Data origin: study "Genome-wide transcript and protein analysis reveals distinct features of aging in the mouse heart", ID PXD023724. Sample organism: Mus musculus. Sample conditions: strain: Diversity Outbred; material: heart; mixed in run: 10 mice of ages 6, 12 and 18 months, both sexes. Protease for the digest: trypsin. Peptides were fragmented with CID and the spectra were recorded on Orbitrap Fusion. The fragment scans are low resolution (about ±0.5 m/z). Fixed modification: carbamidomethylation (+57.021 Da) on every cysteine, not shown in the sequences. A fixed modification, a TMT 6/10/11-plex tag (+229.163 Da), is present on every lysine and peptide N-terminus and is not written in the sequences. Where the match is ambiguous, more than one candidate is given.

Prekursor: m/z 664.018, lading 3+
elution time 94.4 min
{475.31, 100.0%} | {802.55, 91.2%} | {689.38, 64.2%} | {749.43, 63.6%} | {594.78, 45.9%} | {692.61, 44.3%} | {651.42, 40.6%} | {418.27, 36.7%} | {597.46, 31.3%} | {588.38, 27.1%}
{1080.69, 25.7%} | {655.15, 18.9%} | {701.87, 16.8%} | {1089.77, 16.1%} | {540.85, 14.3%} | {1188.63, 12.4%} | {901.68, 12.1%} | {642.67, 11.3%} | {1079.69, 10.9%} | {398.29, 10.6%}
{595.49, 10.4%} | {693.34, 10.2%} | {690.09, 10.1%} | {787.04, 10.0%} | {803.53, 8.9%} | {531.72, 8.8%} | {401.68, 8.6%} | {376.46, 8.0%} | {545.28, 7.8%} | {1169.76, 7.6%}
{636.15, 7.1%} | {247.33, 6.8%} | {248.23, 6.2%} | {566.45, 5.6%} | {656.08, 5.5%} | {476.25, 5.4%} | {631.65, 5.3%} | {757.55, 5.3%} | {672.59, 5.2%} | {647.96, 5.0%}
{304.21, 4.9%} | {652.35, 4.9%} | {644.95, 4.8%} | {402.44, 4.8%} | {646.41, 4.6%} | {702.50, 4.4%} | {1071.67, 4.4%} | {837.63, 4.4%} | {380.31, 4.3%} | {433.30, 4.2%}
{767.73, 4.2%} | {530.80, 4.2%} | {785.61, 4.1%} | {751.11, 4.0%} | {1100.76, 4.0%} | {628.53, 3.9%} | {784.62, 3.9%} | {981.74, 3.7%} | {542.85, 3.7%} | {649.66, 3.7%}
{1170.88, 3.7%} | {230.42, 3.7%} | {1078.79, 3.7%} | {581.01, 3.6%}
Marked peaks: 304.21 -> y2 | 418.27 -> y3 | 475.31 -> y4 | 476.25 -> y4 iso1 | 588.38 -> y5 | 594.78 -> b9^2 | 642.67 -> b10-18^2 | 651.42 -> b10^2 | 689.38 -> y6 | 692.61 -> b4 | 693.34 -> b11-18^2 or b11-17^2 | 701.87 -> b11^2 | 749.43 -> b12-18^2 | 787.04 -> b13^2 | 802.55 -> y7 | 803.53 -> y7 iso1 | 901.68 -> y8 | 1071.67 -> b8-18 | 1089.77 -> b8 | 1188.63 -> b9
Sequence: GYELPDGQVITIGNER
Conf.: confident, 99%
Backbone bonds with an ion: 8 of 15
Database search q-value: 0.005
From protein: Cytoskeletal beta-actin (Actb, O89054)
Residues: 48-63